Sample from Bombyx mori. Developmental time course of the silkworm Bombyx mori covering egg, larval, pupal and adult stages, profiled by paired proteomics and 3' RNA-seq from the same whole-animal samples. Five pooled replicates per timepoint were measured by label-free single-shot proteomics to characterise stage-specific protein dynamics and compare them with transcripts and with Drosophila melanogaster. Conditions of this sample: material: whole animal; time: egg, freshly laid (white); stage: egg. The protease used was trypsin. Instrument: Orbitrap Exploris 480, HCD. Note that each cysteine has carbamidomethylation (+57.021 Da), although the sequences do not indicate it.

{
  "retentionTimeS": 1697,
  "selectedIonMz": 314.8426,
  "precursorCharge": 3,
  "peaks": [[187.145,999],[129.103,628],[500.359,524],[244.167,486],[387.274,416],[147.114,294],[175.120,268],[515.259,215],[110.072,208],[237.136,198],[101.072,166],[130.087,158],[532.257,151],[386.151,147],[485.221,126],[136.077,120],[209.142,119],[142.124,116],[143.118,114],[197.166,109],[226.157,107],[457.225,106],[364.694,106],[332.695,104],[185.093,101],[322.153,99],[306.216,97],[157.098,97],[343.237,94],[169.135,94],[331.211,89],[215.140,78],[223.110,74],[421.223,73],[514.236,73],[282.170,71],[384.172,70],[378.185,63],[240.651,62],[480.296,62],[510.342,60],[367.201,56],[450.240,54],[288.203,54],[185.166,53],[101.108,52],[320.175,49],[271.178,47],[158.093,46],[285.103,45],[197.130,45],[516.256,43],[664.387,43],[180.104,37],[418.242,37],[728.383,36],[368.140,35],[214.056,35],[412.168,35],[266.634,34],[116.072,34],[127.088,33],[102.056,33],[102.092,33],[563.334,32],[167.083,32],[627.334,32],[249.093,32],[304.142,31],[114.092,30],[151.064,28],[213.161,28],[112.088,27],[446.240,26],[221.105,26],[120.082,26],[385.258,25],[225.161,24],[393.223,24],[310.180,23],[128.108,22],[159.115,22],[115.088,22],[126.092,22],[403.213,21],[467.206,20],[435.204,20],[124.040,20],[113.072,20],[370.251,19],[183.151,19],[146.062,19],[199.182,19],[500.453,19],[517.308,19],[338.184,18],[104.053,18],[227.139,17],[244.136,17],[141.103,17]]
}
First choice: TITM[+15.9949]HVPK, very high, 99%
Elemental formula: C41H71N11O12S
Theoretical neutral mass: 941.5004 Da
Bonds covered: 6 of 7
Organism: Bombyx mori
Order taken from the database: T1-I2
Annotated peaks:
m/z 101.108: K immonium
m/z 104.053: M immonium
m/z 110.072: H immonium
m/z 129.103: y1-H2O
m/z 130.087: y1-NH3
m/z 147.114: y1
m/z 187.145: a2
m/z 197.130: b2-H2O
m/z 215.140: b2
m/z 226.157: y2-H2O
m/z 227.139: y2-NH3
m/z 240.651: y4++
m/z 244.167: y2
m/z 332.695: y6-CH4SO++
m/z 343.237: y3
m/z 364.694: y6++
m/z 368.140: int. TM[+15.9949]H-H2O
m/z 384.172: int. M[+15.9949]HV
m/z 386.151: int. TM[+15.9949]H
m/z 480.296: y4
m/z 485.221: int. TM[+15.9949]HV
m/z 563.334: y5-CH4SO
m/z 627.334: y5
m/z 664.387: y6-CH4SO
m/z 728.383: y6